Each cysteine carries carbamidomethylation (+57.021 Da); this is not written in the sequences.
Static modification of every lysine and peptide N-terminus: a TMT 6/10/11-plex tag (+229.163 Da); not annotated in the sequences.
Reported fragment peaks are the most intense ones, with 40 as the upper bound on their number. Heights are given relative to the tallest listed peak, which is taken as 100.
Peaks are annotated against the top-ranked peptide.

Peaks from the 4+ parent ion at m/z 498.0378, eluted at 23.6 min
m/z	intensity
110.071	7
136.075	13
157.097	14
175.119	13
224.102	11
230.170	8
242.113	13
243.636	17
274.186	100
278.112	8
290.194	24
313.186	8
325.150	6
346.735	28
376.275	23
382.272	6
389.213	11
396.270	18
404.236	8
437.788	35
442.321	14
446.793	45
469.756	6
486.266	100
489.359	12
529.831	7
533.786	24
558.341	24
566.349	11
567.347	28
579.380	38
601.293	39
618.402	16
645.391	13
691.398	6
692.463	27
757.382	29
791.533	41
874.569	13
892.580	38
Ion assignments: y_1 +R (175.119) | y_2 +V (274.186) | y_3 +D (389.213) | y_4 +P (486.266) | y_4^2+ (243.636) | y_5 +D (601.293) | y_7 +GV (757.382) | b_2 +LV (442.321) | b_3 +H (579.380) | b_3^2+ (290.194) | b_4 +L (692.463) | b_4^2+ (346.735) | b_5 +V (791.533) | b_5^2+ (396.270) | b_6 +T (892.580) | b_6^2+ (446.793) | b_9^2+ +PSG (567.347) | b_11^2+ +VG (645.391) | b_6-H2O (874.569) | b_6-H2O^2+ (437.788) | b_8-H2O^2+ (529.831) | b_9-H2O^2+ (558.341) | internal-GV (157.097) | internal-PSG-H2O (224.102) | internal-PSG (242.113) | internal-GVGV (313.186) | immonium H (110.071) | cleaved tag (230.170)
ID: LVHLVTPSGVGVDPDVR [99%]
Modifications: only the fixed ones; Molecular formula: C86[13C]4H150N23[15N]O26; Calculated mass: 1988.1258 Da; Matched intensity: 85%; Bonds covered: 13 of 16; Taxon: Chaetomium thermophilum; Residues whose order the peaks leave open: L1-V2, P7-G9

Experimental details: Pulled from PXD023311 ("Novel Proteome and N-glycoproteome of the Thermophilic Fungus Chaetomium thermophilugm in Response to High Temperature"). The sample comes from Thermochaetoides thermophila. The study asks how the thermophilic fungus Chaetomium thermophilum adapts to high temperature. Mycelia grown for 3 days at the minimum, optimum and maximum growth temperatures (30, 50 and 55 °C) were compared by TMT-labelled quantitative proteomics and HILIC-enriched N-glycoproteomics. Sample conditions: strain: CGMCC 3.17990; material: mycelium; medium: CCM medium; time: 3 days growth; temperature: 30, 50 and 55 °C mixed in one TMT set; fraction: 10. The proteins were cleaved with trypsin. Instrument: Q Exactive Plus, HCD.